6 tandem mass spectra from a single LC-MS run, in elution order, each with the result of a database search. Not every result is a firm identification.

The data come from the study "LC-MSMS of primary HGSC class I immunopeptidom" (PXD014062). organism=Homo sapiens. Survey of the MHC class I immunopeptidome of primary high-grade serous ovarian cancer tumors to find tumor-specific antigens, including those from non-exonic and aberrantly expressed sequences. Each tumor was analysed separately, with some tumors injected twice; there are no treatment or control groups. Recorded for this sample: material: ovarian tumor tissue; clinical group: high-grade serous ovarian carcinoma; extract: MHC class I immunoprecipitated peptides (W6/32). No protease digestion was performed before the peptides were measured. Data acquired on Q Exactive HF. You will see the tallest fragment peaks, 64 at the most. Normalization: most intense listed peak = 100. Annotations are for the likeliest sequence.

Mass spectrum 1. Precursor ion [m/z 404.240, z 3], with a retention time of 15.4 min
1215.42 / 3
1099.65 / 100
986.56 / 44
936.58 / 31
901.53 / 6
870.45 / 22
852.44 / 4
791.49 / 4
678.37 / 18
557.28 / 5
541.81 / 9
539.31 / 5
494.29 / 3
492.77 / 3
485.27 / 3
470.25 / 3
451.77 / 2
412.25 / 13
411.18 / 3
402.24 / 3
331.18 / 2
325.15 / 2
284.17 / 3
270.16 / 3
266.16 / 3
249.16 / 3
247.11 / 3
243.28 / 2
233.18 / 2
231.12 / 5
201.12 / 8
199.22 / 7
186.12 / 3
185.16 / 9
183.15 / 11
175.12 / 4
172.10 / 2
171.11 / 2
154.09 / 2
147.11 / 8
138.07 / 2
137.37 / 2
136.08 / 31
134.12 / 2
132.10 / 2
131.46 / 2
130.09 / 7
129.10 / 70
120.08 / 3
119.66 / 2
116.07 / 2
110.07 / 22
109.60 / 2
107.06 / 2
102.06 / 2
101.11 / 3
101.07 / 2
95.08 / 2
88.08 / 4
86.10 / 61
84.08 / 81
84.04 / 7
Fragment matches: 84.08 imm K-NH3, 86.10 imm L/I, 101.11 a1, 110.07 imm H, 129.10 y1-H2O, 130.09 y1-NH3, 147.11 y1, 266.16 y2-H2O, 284.17 y2, 411.18 internal SWH, 470.25 y3, 541.81 y10++, 557.28 y4, 852.44 y8-H2O, 870.45 y8
Shortlist:
1. KVIGAGKSWHK	very strong
Theoretical neutral mass: 1209.6982 Da

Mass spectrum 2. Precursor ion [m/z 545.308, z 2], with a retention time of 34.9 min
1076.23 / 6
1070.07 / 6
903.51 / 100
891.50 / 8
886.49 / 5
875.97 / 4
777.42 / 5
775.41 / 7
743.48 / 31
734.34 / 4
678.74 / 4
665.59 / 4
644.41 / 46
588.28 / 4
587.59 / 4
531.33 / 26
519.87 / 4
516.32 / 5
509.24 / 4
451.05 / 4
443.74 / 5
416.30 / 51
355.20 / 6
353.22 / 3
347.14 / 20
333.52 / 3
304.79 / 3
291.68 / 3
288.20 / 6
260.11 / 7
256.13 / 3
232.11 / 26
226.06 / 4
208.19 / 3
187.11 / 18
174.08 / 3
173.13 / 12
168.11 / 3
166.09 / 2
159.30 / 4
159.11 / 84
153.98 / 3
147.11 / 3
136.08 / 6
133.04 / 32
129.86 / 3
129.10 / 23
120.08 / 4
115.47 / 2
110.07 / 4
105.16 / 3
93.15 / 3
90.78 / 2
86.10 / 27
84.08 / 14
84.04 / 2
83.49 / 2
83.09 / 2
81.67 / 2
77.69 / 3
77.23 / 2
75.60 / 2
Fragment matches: 84.08 imm K-NH3, 86.10 imm L/I, 129.10 y1-H2O, 147.11 y1, 347.14 b4, 416.30 y3, 531.33 y4, 644.41 y5, 743.48 y6
Shortlist:
1. GSVCVLDLRK	strong
Theoretical neutral mass: 1088.6012 Da

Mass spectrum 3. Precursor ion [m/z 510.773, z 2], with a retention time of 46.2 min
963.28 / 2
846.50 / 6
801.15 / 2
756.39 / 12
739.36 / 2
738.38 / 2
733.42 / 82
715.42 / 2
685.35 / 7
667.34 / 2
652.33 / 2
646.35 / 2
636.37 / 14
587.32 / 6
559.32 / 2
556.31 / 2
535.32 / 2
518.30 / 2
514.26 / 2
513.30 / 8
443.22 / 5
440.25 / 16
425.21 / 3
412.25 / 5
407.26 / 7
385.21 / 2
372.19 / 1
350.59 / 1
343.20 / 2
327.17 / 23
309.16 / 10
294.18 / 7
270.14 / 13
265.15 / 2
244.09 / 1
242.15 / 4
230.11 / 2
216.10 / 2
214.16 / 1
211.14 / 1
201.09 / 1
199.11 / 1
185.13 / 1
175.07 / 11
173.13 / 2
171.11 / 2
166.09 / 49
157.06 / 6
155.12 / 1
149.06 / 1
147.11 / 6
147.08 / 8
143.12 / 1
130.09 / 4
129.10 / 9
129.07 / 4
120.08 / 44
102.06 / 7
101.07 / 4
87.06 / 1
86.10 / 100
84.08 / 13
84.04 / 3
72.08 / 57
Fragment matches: 72.08 imm V, 84.04 imm E-H2O, 84.08 imm K-NH3, 86.10 imm L/I, 87.06 a1, 102.06 imm E, 120.08 imm F, 143.12 internal AV-CO, 166.09 y1, 171.11 internal AV, 185.13 internal AL, 201.09 internal EA, 216.10 a2, 244.09 b2, 265.15 y2, 270.14 b5-NH3++, 372.19 b3, 385.21 internal ALEA, 425.21 b4-H2O, 443.22 b4, 556.31 b5, 667.34 b6-H2O, 685.35 b6, 738.38 b7-H2O, 739.36 b7-NH3, 756.39 b7
Shortlist:
1. NEKALEAVF	very strong
Theoretical neutral mass: 1019.5288 Da

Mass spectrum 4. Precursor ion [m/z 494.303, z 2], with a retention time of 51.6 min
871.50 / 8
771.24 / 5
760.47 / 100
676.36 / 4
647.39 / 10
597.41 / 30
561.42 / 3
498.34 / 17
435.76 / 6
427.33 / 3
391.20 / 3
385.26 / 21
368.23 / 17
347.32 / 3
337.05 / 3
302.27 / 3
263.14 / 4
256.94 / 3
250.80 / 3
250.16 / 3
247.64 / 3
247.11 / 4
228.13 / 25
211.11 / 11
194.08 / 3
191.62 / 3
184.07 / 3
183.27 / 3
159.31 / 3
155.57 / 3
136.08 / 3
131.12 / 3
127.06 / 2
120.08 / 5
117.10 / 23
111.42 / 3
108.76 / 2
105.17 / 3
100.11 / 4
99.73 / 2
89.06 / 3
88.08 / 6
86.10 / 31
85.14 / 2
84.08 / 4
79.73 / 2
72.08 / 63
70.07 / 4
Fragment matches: 70.07 imm P, 72.08 imm V, 86.10 imm L/I, 136.08 imm Y, 211.11 b2-NH3, 228.13 b2, 263.14 internal YV, 368.23 y3-NH3, 385.26 y3, 391.20 b3, 498.34 y4, 597.41 y5, 760.47 y6, 871.50 y7-NH3
Shortlist:
1. VQYVLPRL	strong
Theoretical neutral mass: 986.5913 Da

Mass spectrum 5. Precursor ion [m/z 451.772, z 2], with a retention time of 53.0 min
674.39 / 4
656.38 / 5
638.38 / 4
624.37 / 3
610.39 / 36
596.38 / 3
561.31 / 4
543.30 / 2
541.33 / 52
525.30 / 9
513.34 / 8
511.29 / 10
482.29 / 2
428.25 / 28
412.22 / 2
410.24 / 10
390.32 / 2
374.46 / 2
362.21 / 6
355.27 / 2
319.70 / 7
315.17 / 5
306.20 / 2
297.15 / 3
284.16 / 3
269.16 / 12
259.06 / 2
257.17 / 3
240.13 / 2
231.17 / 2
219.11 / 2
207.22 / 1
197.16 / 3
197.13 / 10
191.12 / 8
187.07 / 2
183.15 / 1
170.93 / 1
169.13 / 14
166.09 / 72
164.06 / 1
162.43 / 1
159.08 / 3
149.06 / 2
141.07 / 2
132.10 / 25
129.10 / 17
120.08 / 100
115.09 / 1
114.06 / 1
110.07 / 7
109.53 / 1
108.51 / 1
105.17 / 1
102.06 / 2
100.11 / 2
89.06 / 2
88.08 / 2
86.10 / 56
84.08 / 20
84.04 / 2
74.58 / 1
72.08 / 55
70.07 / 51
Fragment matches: 70.07 imm P, 72.08 imm V, 84.04 imm E-H2O, 84.08 imm K-NH3, 86.10 imm L/I, 102.06 imm E, 120.08 imm F, 159.08 a2, 166.09 y1, 169.13 internal PV-CO, 187.07 b2, 197.13 internal PV, 297.15 b3-H2O, 315.17 b3, 319.70 b6++, 355.27 internal KIL, 362.21 y3, 410.24 b4-H2O, 428.25 b4, 513.34 a5, 541.33 b5, 610.39 a6, 638.38 b6
Shortlist:
1. GEKILPVF	strong
Theoretical neutral mass: 901.5273 Da

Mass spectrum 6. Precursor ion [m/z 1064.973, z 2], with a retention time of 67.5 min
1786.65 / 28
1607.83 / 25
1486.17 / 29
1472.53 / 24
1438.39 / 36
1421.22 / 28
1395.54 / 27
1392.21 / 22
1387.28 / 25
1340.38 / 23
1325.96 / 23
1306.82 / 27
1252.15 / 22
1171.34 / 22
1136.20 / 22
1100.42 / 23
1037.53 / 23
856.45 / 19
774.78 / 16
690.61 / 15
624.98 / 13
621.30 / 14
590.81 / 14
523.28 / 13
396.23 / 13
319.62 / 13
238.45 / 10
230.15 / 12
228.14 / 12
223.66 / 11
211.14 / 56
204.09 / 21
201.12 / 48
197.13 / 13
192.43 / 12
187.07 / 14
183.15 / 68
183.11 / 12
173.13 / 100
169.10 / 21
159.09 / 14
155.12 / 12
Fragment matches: -
Shortlist: no peptide assigned